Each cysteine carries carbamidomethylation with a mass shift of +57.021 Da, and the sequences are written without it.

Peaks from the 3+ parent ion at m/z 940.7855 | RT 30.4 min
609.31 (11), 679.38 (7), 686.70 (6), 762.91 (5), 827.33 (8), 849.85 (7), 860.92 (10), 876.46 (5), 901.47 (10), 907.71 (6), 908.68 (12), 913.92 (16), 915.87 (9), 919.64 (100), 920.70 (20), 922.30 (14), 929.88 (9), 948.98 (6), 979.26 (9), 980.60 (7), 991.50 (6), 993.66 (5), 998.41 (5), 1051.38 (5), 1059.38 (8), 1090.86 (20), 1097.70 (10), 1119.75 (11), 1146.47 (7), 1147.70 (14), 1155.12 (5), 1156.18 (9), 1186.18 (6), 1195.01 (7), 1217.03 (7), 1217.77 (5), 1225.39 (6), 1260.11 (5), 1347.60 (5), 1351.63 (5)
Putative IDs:
* KLMHMADTIEEGTM(ox)PKEMSDIIQR: tentative, 50%
* KLMHM(ox)ADTIEEGTMPKEMSDIIQR: doubtful, 20%
* KLM(ox)HMADTIEEGTMPKEMSDIIQR: doubtful, 15%
Measured neutral mass: 2819.335 Da
Explained peaks, assuming the first: 991.50 is y8, 1119.75 is y9, 609.31 is y10++, 1090.86 is y19++, 1156.18 is y20++, 827.33 is b7, 915.87 is b16++

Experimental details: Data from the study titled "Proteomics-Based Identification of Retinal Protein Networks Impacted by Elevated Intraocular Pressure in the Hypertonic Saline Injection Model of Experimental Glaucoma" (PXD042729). Sampled organism(s): Rattus norvegicus. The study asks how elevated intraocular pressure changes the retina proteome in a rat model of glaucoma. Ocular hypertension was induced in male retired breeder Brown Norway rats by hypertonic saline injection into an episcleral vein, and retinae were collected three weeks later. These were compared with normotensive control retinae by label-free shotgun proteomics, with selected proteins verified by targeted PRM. Recorded for this sample: strain: Brown Norway; material: retina; health: ocular hypertension; treatment: hypertonic saline episcleral vein injection; time: 3 weeks after ocular hypertension. The digest was prepared with trypsin. Instrument | LTQ Orbitrap Velos. Low-resolution MS/MS; allow 0.5 m/z on fragment masses.